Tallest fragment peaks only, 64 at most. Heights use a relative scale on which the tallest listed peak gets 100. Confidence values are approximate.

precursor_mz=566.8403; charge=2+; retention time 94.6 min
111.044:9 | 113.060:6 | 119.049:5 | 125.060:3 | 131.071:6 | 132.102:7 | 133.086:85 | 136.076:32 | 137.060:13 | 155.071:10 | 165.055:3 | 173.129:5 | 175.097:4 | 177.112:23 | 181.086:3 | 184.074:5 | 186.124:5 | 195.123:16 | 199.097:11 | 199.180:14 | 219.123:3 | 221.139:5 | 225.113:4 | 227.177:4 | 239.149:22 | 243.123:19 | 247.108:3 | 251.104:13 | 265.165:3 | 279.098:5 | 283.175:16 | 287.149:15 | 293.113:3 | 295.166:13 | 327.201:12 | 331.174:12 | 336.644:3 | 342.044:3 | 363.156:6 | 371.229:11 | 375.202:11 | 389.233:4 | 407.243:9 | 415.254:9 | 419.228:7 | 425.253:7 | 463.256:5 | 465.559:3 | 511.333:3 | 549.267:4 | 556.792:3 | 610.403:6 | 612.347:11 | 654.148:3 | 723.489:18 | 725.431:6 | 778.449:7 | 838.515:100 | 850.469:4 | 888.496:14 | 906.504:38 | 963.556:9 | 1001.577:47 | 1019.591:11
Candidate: ILQRVIDYI (near certain)
PTMs: none; Elemental formula: C53H89N13O14; Theoretical neutral mass: 1131.6652 Da; Precursor error: +0.8 ppm; Protein: DNA-binding protein inhibitor ID-3 (ID3, Q02535); Protein positions: 69-77; Measured neutral mass: 1131.666 Da
Explained peaks: y1 = 132.102, Imm-Y = 136.076, a2 = 199.180, b2 = 227.177, internal DY-28 = 251.104, internal DY = 279.098, y2 = 295.166, b4 = 511.333, b5 = 610.403, b6 = 723.489, y6 = 778.449, b7 = 838.515, y7-18 = 888.496, y7 = 906.504, b8 = 1001.577, y8 = 1019.591

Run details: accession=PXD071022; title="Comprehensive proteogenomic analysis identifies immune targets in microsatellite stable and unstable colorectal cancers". The sample was sourced from Homo sapiens. Experimental condition: material: primary tumor tissue (colon); clinical group: gastrointestinal stromal tumor; extract: HLA class I peptides (W6/32 immunoprecipitation). Take into account that no protease digestion was applied to these peptides. Acquisition instrument: Orbitrap Ascend.